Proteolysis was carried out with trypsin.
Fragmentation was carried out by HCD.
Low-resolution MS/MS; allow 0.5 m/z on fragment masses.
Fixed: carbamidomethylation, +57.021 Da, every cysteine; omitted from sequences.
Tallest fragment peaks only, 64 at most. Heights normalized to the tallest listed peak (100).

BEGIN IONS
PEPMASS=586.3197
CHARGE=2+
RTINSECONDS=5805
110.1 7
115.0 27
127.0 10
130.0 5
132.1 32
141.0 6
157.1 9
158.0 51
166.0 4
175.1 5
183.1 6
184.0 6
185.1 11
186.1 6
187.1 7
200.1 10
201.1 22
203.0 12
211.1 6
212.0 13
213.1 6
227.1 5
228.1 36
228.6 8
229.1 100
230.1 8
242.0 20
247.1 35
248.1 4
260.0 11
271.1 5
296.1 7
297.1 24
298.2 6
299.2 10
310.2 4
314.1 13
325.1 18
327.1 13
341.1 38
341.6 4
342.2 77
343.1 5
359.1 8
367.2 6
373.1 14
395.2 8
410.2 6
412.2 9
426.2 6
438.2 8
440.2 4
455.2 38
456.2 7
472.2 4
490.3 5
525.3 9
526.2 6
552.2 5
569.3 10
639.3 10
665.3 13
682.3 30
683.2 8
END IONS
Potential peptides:
1. [Carbamyl]-NALLNLVGSDL, probability 0.85
2. anything else, probability 0.15
Modified residues: carbamylation on the N-terminus
Elemental formula: C50H86N14O18
Mass error: +0.3 ppm
Explained intensity: 56%
Bond coverage: 8 of 10
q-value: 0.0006
Order not shown by the fragments: V7-S9
Peak assignments: 130.0: a1, 132.1: y1, 158.0: b1, 201.1: a2, 211.1: b2-H2O, 212.0: b2-NH3, 229.1: b2, 247.1: y2, 314.1: a3, 325.1: b3-NH3, 342.2: b3, 373.1: y4-H2O, 438.2: b4-NH3, 455.2: b4, 456.2: b4 M+1, 472.2: y5-H2O, 490.3: y5, 552.2: b5-NH3, 569.3: b5, 665.3: b6-NH3, 682.3: b6, 683.2: b6 M+1